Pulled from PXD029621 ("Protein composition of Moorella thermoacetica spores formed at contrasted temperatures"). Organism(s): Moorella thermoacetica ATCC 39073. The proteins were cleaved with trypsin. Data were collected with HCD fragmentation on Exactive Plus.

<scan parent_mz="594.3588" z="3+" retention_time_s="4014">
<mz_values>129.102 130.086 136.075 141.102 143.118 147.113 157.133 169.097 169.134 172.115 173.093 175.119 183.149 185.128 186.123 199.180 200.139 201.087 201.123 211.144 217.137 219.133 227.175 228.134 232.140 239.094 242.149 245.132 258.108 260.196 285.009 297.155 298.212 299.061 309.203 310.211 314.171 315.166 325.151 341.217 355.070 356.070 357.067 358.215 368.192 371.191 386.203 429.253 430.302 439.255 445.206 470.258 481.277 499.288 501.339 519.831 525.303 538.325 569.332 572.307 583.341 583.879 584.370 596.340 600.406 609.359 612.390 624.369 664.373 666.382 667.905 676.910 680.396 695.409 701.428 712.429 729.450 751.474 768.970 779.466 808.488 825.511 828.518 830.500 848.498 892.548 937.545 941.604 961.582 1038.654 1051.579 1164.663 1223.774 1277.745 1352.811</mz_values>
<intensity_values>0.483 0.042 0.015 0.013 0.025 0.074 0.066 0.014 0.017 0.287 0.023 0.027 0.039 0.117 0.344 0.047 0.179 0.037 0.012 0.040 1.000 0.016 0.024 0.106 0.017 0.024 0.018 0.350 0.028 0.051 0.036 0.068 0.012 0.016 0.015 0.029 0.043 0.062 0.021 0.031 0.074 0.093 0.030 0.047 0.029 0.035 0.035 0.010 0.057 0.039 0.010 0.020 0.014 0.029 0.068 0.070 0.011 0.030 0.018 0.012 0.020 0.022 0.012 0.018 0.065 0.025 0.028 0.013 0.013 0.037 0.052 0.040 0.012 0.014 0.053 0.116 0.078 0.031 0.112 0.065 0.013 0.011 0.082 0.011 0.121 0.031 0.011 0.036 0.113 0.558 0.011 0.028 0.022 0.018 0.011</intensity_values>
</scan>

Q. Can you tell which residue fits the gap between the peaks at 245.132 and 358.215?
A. The gap is 113.083, which matches leucine or isoleucine (L/I), residue mass 113.084.

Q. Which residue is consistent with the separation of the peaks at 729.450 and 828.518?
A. The spacing of 99.068 matches valine (V), whose residue mass is 99.068.

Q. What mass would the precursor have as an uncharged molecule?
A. (m/z − 1.00728) × 3 = 1780.055 Da.

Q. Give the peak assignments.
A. 147.11 [y1 +K]; 260.20 [y2 +I]; 430.30 [y4 +GL]; 501.34 [y5 +A]; 600.41 [y6 +V]; 729.45 [y7 +E]; 828.52 [y8 +V]; 941.60 [y9 +L]; 1038.65 [y10 +P]; 519.83 [y10^2]; 583.88 [y11^2 +K]; 1223.77 [y12 +G]; 612.39 [y12^2]; 1352.81 [y13 +E]; 676.91 [y13^2]; 712.43 [y14^2 +A]; 768.97 [y15^2 +I]; 825.51 [y16^2 +I]; 245.13 [b2 +MI]; 358.22 [b3 +I]; 429.25 [b4 +A]; 129.10 [y1-18]; 130.09 [y1-17]; 667.91 [y13-18^2]; 217.14 [a2]; 157.13 [IA-28 internal]; 173.09 [AE-28 internal]; 183.15 [PL-28 internal]; 185.13 [IA internal]; 186.12 [GK internal]; 199.18 [II-28 internal]; 201.09 [AE internal]; 211.14 [PL internal]; 227.18 [II internal]; 228.13 [VAG internal]; 242.15 [AGL internal]; 258.11 [AEG internal]; 297.16 [EGK-18 internal]; 298.21 [IIA internal]; 310.21 [PLV internal]; 314.17 [IAE internal]; 315.17 [EGK internal]; 341.22 [VAGL internal]; 371.19 [IAEG internal]; 386.20 [AEGK internal]; 439.26 [PLVE internal]; 538.33 [PLVEV internal]; 609.36 [PLVEVA internal]

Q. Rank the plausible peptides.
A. MIIAEGKPLVEVAGLIK (prob. 99%)

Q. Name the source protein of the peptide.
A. Zinc-finger protein (Moth_1192, Q2RJ83), residues 1 to 17 (other genes whose proteins hold it: 1).